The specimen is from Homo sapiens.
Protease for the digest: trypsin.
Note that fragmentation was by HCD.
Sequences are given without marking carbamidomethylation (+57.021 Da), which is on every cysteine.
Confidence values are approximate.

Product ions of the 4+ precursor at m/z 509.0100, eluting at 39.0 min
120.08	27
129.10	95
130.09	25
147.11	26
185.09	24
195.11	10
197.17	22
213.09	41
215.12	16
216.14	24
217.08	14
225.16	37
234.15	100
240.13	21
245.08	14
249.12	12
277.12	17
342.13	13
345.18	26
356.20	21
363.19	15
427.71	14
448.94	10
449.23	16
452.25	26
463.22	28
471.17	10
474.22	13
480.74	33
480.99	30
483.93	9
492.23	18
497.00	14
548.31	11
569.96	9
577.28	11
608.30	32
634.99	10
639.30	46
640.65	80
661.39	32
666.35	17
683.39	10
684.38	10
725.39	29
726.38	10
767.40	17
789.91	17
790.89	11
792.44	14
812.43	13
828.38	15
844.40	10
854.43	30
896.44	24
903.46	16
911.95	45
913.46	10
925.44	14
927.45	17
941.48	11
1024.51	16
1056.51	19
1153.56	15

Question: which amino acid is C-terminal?
Residue: lysine (K).

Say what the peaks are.
147.11 (y1 +K); 234.15 (y2 +S); 363.19 (y3 +E); 492.23 (y4 +E); 639.30 (y5 +F); 767.40 (y6 +K); 896.44 (y7 +E); 725.39 (y12^2); 483.93 (y12^3); 789.91 (y13^2 +E); 854.43 (y14^2 +E); 569.96 (y14^3); 911.95 (y15^2 +D); 608.30 (y15^3); 640.65 (y16^3 +P); 480.74 (y16^4); 129.10 (y1-H2O); 130.09 (y1-NH3); 216.14 (y2-H2O); 345.18 (y3-H2O); 474.22 (y4-H2O); 185.09 (internal-PD-CO); 213.09 (internal-PD); 217.08 (internal-ES); 245.08 (internal-DE); 249.12 (internal-FE-CO); 277.12 (internal-FE); 342.13 (internal-PDE); 356.20 (internal-RQA); 471.17 (internal-PDEE); 120.08 (imm(F)); 480.99 (y16^4+i)

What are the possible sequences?
IPDEEVRQAVEKFEESK, 99%